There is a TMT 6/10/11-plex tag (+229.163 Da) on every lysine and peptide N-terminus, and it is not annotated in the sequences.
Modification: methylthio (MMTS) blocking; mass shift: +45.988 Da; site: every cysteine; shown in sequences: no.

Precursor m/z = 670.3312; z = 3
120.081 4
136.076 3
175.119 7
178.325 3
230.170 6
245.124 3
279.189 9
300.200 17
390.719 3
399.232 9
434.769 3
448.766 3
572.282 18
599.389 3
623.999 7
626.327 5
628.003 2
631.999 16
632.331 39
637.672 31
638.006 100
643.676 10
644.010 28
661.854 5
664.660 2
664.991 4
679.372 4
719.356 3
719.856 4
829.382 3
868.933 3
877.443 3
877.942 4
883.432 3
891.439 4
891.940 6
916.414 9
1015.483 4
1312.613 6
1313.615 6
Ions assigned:
175.119	y1
572.282	y4
829.382	y7
916.414	y8
1015.483	y9
599.389	b3
300.200	b3^2
626.327	b9^2
719.356	b11^2
245.124	y2-17
1312.613	y12-98
399.232	b5-98^2
448.766	b6-98^2
637.672	precursor-98^3
664.660	precursor-17^3
120.081	immonium F
136.076	immonium Y
230.170	intact tag
664.991	precursor-17^3 isotope
719.856	b11^2 isotope
1313.615	y12-98 isotope
Sequences that fit:
  GRRES[Phospho]VVSAADYFSR | 0.99
Precursor mass error: -0.6 ppm
Explained intensity: 37%
Bonds covered: 7 of 14
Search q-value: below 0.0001
Organism: Mus musculus
Neutral mass: 2007.972 Da

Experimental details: Taxonomy: Mus musculus. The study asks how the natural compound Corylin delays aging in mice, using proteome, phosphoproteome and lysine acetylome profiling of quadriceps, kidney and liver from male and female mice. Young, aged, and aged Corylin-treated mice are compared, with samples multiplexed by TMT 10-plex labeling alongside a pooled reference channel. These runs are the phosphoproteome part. Sample conditions: strain: C57BL/6J; material: quadriceps muscle; extract: TiO2 phosphopeptide enrichment (acetyl-lysine flow-through); sex: female; mixed groups: young, aged, aged + Corylin, pooled reference. The protease here was trypsin. Spectra from Orbitrap Fusion Lumos.